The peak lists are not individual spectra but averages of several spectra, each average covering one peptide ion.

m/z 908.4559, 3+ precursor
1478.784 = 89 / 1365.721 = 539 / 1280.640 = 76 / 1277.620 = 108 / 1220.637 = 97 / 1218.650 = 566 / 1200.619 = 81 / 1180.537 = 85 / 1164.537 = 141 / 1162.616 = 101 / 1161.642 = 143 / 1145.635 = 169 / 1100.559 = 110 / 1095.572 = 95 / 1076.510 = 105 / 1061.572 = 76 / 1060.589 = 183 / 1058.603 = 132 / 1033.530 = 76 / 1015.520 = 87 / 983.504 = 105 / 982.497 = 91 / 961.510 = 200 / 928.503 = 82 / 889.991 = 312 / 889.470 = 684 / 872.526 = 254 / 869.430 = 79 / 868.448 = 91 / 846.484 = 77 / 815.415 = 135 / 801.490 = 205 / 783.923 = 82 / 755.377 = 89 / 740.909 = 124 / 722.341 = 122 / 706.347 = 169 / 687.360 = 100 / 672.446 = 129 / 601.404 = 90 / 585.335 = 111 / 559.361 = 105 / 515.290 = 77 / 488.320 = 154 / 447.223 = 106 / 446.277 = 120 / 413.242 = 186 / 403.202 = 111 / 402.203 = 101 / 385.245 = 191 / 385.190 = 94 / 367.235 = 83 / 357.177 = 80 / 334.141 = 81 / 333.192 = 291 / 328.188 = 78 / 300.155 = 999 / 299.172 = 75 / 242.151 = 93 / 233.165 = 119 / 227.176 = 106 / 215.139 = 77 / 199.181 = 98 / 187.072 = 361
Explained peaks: y4 = 488.32; y5 +I = 601.40; y6 +A = 672.45; y7 +E = 801.49; y8 +A = 872.53; y9 +W = 1058.60; y10 +S = 1145.64; y11 +Y[Carbamidomethyl] = 1365.72; b4 = 403.20; b4-H2O = 385.19; internal-AISL = 385.25
Top candidate: LMSAIPLNGVCDS[Carbamidomethyl]Y[Carbamidomethyl]SWAEAISLLR - 0.90
Modified residues: carbamidomethylation on S13 and carbamidomethylation on Y14
From protein: Uridylate kinase (pyrH, P0A7E9)
Protein positions: 104-127

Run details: The sample derives from Escherichia coli. Tandem mass spectra were obtained by HCD.